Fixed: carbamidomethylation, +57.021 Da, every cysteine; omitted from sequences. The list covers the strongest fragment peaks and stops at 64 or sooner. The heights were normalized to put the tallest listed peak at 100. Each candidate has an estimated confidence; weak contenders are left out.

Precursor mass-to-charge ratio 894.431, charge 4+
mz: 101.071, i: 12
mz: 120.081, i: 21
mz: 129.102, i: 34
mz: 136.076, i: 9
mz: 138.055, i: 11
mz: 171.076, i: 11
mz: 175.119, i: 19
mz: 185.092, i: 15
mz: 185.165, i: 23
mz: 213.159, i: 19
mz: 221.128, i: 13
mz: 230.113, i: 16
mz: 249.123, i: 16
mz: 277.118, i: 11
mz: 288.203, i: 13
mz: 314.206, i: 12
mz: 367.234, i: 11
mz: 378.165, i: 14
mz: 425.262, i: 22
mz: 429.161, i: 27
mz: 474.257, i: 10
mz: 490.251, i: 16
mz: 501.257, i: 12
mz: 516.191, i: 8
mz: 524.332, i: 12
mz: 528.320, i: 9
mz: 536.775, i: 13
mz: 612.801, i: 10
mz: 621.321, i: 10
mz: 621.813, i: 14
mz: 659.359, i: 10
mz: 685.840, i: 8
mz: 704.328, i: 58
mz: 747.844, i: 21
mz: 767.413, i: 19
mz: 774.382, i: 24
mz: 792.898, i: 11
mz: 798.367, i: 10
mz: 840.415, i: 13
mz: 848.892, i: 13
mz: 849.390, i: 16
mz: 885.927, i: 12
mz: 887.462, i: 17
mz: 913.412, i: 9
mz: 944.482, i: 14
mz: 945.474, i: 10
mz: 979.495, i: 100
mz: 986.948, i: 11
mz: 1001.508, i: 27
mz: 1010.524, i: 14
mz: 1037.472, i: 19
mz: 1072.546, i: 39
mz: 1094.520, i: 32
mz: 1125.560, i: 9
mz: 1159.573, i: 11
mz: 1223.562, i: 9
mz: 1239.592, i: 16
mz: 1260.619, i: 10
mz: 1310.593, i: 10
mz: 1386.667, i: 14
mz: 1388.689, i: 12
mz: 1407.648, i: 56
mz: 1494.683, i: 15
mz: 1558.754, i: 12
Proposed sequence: KGTLGAMDLGGASTQITFETTSPSEDPDNEVHLR (confident)
Elemental formula: C150H240N42O57S | Theoretical neutral mass: 3573.6893 Da | Explained intensity: 75% | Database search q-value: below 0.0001 | Precursor neutral mass: 3573.695 Da | Residues the ladder does not order: K1-M7, P27-D28, N29-E30
Fragment matches:
101.071 Imm-Q
120.081 Imm-F
175.119 y1
185.092 int. SP
221.128 int. TF-CO
230.113 int. TQ
249.123 int. TF
277.118 int. FE
288.203 y2
378.165 int. TFE
425.262 y3
429.161 int. PSED
490.251 y8^2
501.257 b11^2
524.332 y4
536.775 b12^2
621.813 b14-H2O^2
659.359 b7
685.840 b15-H2O^2
704.328 y12^2
747.844 y13^2
767.413 y6
774.382 b8
792.898 b17-H2O^2
798.367 y14^2
848.892 y15^2
849.390 y15^2 13C
887.462 b9
913.412 y16^2
944.482 b10
979.495 y8
986.948 y17^2
1001.508 b11
1037.472 y18^2
1072.546 b12
1094.520 y9
1159.573 b13
1223.562 y10
1260.619 b14
1310.593 y11
1388.689 b15
1407.648 y12
1494.683 y13

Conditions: The sample was sourced from Mus musculus. The digest was prepared with trypsin.